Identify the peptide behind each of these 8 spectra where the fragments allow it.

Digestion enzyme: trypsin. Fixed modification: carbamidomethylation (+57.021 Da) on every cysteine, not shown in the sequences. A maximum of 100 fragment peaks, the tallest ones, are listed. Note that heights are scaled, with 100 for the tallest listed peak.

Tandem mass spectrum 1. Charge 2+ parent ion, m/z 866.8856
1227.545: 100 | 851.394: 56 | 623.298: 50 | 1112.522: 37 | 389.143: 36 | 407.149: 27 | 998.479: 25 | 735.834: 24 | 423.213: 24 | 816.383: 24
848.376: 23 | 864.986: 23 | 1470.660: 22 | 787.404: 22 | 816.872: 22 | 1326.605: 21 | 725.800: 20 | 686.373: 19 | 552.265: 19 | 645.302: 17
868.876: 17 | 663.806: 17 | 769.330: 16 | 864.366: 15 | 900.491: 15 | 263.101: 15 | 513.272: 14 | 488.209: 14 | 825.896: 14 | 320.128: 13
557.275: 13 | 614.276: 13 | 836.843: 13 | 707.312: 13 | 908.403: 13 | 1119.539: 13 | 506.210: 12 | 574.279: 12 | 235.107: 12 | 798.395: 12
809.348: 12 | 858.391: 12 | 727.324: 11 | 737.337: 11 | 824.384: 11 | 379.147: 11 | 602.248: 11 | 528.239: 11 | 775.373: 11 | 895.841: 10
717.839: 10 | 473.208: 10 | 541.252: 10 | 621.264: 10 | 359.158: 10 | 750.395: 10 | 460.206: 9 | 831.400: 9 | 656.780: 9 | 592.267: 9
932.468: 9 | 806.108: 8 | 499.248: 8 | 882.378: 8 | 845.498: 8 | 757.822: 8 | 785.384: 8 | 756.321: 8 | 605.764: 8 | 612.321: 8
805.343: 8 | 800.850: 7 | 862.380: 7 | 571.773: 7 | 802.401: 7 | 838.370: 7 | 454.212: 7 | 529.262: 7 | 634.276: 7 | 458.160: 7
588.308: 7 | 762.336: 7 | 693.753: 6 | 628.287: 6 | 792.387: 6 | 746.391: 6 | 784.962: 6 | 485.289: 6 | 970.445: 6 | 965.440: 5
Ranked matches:
  DFGSVDNFK(+100.02)AEFEK: 90%
Peak labels:
- y3, 423.21
- y4, 552.27
- y5, 623.30
- y6, 851.39
- y7, 998.48
- y8, 1112.52
- y9, 1227.55
- y9 2+, 614.28
- y10, 1326.61
- y10 2+, 663.81
- y11 2+, 707.31
- y12, 1470.66
- y12 2+, 735.83
- b2, 263.10
- b3, 320.13
- b4, 407.15
- y9-NH3 2+, 605.76
- y12-NH3 2+, 727.32
- y13-NH3 2+, 800.85
- b4-H2O, 389.14
- b5-H2O, 488.21
- a2, 235.11

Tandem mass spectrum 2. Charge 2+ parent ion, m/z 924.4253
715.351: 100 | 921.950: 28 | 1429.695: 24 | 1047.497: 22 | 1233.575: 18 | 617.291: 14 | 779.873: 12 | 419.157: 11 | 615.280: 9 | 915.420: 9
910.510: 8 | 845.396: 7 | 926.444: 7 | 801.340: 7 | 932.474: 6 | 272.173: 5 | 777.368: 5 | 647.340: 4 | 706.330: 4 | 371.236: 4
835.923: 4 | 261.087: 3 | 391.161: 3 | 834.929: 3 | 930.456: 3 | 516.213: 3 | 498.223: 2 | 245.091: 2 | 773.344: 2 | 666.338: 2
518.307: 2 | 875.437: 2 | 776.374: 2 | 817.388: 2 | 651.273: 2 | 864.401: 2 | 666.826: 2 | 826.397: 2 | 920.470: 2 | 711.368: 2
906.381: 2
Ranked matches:
  SAMEPVWN(+0.98)GK(+100.02)EFVPR: 90%
Peak labels:
- y2, 272.17
- y3, 371.24
- y4, 518.31
- y5, 647.34
- y7, 932.47
- y8, 1047.50
- y9, 1233.58
- y9 2+, 617.29
- y10 2+, 666.83
- y11, 1429.70
- y11 2+, 715.35
- y12 2+, 779.87
- y13 2+, 845.40
- b4, 419.16
- b5, 516.21
- b6, 615.28
- b7, 801.34
- a4, 391.16
- precursor-H2O 2+, 915.42
- ME internal, 261.09

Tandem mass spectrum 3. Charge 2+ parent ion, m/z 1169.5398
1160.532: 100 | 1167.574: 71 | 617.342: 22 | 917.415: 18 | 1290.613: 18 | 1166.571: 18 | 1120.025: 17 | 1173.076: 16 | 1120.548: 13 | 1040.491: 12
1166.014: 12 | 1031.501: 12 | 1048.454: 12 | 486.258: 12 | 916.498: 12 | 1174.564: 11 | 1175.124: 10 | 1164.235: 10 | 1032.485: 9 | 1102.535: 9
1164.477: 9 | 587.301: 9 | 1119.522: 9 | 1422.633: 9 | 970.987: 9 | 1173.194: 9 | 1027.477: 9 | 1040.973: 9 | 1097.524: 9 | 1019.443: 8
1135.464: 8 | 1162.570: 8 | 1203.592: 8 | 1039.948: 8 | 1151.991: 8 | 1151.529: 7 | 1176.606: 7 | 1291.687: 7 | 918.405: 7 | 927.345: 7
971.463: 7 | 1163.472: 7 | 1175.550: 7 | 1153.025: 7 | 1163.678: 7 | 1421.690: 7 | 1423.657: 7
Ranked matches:
  IGDISTSNEMSTADAK(+100.02)EDLIK: 40%
  none of these: 60%
Peak labels:
- y5, 617.34
- y7, 916.50
- y8, 1031.50
- y9, 1102.54
- y10, 1203.59
- y11, 1290.61
- y12, 1421.69
- b5, 486.26
- b6, 587.30
- b9, 917.42
- b10, 1048.45
- b14, 1422.63
- b19 2+, 1039.95
- y16-NH3 2+, 918.41
- precursor-H2O 2+, 1160.53

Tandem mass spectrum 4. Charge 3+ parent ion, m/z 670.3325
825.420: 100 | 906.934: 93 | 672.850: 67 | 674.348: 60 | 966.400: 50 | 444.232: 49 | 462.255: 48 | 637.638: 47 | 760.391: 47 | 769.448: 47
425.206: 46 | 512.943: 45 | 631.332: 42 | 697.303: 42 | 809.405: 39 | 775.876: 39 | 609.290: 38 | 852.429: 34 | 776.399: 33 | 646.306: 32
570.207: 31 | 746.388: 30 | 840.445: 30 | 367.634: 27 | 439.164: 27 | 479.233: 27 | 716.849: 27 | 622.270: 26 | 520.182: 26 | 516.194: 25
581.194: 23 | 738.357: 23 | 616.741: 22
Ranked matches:
  VPYVGVDKDNLAEFSK(+100.02)K: 35%
  none of these: 65%
Peak labels:
- y3, 462.26
- y5, 738.36
- y6, 809.41
- y13 2+, 775.88
- y14 2+, 825.42
- y10-H2O 2+, 631.33

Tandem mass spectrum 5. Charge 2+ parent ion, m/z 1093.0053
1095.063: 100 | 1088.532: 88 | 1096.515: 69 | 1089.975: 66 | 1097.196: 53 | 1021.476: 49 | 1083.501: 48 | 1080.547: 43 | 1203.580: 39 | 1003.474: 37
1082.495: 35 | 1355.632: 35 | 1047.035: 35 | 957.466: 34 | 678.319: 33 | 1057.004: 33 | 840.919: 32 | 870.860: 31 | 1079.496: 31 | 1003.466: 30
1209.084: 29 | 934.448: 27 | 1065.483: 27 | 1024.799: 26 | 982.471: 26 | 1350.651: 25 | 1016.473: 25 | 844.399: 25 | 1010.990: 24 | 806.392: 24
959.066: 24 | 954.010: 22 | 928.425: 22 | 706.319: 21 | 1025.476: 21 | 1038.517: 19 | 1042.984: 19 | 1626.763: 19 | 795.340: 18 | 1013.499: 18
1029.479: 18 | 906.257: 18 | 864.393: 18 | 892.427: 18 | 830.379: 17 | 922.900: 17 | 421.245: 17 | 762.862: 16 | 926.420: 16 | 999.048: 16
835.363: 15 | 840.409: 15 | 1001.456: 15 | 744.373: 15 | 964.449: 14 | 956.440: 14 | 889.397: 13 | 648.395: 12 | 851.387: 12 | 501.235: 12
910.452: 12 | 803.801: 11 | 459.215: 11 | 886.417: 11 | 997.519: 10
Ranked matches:
  GSWLDFEFDPK(+100.02)DNLFVR: 40%
  none of these: 60%
Peak labels:
- y5, 648.40
- y9, 1203.58
- y10, 1350.65
- y12, 1626.76
- b6, 706.32
- b7, 835.36
- b15 2+, 956.44
- a6, 678.32

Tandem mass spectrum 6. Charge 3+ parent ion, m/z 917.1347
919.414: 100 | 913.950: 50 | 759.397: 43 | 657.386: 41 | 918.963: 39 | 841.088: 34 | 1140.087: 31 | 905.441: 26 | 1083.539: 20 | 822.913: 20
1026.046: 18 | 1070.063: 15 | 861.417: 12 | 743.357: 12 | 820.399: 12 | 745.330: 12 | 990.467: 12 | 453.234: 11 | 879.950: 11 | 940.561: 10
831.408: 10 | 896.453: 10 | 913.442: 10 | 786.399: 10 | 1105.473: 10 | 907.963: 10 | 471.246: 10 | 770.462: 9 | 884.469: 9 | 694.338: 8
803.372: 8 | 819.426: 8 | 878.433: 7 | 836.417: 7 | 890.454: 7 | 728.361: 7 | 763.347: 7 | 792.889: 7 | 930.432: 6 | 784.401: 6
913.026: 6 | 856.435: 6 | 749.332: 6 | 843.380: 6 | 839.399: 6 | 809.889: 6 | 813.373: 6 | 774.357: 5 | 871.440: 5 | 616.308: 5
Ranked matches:
  ELK(+100.02)LDYELKPMDFSGIIPALQTK: 40%
  none of these: 60%
Peak labels:
- y6, 657.39
- y7, 770.46
- y9, 940.56
- y14 2+, 759.40
- y18 2+, 1026.05
- y19 2+, 1083.54
- y20 2+, 1140.09
- b3, 471.25
- b14 2+, 905.44
- b16 2+, 990.47
- b3-H2O, 453.23

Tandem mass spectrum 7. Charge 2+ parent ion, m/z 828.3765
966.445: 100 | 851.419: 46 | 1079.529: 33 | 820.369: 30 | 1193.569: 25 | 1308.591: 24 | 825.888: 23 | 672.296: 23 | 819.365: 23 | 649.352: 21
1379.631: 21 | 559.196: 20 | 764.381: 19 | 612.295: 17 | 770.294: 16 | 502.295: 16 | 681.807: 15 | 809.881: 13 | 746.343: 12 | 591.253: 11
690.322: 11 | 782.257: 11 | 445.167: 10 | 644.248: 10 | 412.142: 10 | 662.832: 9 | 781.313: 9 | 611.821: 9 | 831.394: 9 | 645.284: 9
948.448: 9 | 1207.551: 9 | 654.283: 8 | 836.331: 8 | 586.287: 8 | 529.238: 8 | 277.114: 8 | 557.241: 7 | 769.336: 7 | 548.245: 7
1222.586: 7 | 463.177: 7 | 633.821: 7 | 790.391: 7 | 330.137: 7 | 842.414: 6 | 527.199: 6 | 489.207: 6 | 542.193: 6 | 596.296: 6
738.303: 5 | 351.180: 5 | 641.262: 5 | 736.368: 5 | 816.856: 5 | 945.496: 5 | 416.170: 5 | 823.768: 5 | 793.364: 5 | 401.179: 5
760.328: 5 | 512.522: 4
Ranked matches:
  EFADNLDSDFK(+100.02)VR: 90%
Peak labels:
- y3, 502.30
- y4, 649.35
- y5, 764.38
- y6, 851.42
- y7, 966.45
- y8, 1079.53
- y9, 1193.57
- y10, 1308.59
- y11, 1379.63
- y11 2+, 690.32
- b2, 277.11
- b4, 463.18
- y7-H2O, 948.45
- y11-NH3 2+, 681.81
- b3-H2O, 330.14
- b4-H2O, 445.17
- b6-H2O, 672.30
- precursor-H2O 2+, 819.37

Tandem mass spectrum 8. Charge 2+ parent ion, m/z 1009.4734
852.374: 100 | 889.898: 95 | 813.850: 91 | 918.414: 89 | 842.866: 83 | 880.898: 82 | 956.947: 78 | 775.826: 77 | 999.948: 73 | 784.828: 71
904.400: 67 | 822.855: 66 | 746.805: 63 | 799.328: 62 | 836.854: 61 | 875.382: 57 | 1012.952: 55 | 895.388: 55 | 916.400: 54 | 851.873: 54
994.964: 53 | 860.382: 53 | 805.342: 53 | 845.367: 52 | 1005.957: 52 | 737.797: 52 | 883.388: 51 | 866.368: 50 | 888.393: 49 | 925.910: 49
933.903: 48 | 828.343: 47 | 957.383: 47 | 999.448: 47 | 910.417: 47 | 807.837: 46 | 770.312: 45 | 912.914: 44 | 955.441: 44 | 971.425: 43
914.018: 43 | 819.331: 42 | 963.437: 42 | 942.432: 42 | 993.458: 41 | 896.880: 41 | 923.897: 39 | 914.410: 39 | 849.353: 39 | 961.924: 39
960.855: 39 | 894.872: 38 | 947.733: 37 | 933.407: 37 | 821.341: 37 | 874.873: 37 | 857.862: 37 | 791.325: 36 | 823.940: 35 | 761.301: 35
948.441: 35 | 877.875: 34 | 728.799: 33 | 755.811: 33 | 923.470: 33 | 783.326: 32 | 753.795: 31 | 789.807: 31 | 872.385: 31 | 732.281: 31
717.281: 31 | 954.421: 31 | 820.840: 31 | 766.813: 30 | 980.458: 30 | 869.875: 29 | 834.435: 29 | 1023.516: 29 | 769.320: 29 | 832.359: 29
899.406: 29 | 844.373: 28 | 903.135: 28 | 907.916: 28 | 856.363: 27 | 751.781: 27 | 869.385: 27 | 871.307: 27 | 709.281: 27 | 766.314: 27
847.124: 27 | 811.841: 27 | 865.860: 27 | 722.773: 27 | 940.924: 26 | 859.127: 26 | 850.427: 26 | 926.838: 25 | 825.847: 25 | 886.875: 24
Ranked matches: no confident match